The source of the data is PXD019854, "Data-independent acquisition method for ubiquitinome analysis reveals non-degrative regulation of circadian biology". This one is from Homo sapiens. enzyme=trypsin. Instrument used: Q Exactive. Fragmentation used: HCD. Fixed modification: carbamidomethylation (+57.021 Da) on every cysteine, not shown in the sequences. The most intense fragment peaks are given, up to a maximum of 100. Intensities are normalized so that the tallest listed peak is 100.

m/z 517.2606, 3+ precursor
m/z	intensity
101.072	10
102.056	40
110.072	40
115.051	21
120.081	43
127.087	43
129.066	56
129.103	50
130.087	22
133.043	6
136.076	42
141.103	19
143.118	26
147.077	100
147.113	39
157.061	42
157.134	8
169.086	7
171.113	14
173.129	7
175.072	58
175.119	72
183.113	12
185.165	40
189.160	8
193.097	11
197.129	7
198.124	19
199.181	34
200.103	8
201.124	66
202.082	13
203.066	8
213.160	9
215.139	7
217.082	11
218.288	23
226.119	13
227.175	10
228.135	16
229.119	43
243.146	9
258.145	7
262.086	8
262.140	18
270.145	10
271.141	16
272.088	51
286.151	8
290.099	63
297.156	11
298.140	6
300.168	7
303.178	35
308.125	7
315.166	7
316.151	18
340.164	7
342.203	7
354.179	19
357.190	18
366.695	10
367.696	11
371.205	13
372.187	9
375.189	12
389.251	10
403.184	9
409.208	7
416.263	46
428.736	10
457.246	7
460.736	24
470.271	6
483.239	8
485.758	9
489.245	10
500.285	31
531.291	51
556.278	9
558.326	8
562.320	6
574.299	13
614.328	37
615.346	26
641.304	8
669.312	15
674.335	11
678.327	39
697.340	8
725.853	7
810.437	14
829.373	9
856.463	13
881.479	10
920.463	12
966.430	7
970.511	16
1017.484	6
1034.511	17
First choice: SSDLINK[GG]M[Oxidation]DLQR (prob. 99%)
Formula: C62H108N20O24S
Calculated monoisotopic mass: 1548.7566 Da
Matched intensity: 39%
Cleavages seen: 10 of 11
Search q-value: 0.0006
From protein: UPF0606 protein KIAA1549 (KIAA1549, Q9HCM3)
Position in protein: 1256-1267
Precursor neutral mass: 1548.760 Da
Assigned peaks: 147.077 -> a(2) | 175.119 -> y(1) | 290.099 -> b(3) | 175.072 -> b(2) | 531.291 -> y(4) | 272.088 -> b(3)-18 | 416.263 -> y(3) | 157.061 -> b(2)-18 | 678.327 -> y(5) | 614.328 -> y(5)-64 | 303.178 -> y(2) | 460.736 -> y(6)^2 | 316.151 -> internal SDL | 1034.511 -> y(7) | 970.511 -> y(7)-64 | 574.299 -> y(8)^2 | 856.463 -> y(6)-64 | 920.463 -> y(6) | 375.189 -> a(4) | 428.736 -> y(6)-64^2 | 101.072 -> immonium Q | 403.184 -> b(4) | 286.151 -> y(2)-17 | 342.203 -> internal DLI | 1017.484 -> y(7)-17 | 298.140 -> internal SDL-18 | 470.271 -> internal INK[GG]